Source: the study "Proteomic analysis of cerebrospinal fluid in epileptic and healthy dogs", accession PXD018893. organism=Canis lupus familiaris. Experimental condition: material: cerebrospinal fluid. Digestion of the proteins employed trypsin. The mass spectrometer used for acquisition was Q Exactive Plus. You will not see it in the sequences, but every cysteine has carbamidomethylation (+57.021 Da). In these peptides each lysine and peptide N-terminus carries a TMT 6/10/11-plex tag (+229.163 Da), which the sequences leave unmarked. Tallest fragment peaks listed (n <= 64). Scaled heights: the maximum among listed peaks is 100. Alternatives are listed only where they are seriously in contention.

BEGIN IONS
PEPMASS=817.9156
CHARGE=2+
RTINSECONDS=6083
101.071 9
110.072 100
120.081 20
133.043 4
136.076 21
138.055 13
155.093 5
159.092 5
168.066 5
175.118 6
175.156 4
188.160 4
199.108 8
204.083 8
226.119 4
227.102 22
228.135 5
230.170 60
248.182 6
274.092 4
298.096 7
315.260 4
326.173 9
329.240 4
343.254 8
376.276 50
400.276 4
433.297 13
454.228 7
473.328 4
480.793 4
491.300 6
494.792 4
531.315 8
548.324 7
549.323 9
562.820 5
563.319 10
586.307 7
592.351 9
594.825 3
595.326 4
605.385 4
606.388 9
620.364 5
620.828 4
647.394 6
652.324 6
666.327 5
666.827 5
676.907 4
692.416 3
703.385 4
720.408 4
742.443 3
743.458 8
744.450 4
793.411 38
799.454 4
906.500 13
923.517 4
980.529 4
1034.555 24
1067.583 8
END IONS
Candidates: {"LGMFDIQHCATL": "99%"}
PTMs: only the fixed ones | Calculated monoisotopic mass: 1633.8159 Da | Precursor mass error: +0.4 ppm | Intensity explained: 46%
Peak labels: 343.254 = b1 +L | 400.276 = b2 +G | 531.315 = b3 +M | 793.411 = b5 +FD | 906.500 = b6 +I | 1034.555 = b7 +Q | 586.307 = b8²⁺ +H | 666.327 = b9²⁺ +C | 315.260 = a1 | 101.071 = Imm-Q | 110.072 = Imm-H | 120.081 = Imm-F | 133.043 = Imm-C(cam) | 230.170 = intact tag | 666.827 = b9²⁺ 13C